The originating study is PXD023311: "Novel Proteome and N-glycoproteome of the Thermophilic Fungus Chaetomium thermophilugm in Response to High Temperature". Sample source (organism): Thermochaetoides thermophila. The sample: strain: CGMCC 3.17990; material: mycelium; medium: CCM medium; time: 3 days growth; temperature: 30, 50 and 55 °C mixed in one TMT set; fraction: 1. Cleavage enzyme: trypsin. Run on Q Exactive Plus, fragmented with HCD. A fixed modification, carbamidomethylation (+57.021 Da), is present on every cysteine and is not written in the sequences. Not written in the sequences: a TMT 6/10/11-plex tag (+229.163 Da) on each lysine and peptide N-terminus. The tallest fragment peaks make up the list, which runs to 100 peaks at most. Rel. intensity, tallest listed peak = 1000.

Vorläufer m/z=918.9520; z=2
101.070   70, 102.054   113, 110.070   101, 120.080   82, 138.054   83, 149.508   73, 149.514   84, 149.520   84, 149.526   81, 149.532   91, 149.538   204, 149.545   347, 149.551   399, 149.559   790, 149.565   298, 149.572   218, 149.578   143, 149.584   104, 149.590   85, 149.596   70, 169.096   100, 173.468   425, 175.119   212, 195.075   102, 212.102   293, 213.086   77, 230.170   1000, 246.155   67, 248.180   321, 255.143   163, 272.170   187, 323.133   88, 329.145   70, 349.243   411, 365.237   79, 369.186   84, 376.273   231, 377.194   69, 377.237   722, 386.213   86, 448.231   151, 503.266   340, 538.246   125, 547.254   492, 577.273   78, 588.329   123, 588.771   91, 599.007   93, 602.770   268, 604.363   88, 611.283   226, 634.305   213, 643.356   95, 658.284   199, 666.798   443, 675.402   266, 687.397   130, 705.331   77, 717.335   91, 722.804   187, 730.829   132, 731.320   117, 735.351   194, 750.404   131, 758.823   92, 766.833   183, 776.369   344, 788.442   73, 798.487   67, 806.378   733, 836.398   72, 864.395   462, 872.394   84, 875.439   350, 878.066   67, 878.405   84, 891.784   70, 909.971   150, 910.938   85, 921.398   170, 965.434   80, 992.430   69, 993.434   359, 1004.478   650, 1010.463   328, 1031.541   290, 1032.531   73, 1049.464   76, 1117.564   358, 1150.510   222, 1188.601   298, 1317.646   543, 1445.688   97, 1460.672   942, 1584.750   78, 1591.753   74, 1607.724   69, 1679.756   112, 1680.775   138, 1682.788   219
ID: FPNVTQDGSFENPR (0.99)
Explained intensity: 29% | From protein: non-specific serine/threonine protein kinase (CTHT_0044110, G0S907) | Organism: Chaetomium thermophilum
Labelled peaks:
101.070  imm. Q
102.054  imm. E
120.080  imm. F
175.119  y1
230.170  tag ion
255.143  y2-17
272.170  y2
349.243  a1
369.186  y3-17
377.237  b1
386.213  y3
588.329  b3
687.397  b4
730.829  y13^2
788.442  b5
806.378  y7
921.398  y8
1031.541  b7
1049.464  y9
1150.510  y10
1460.672  y13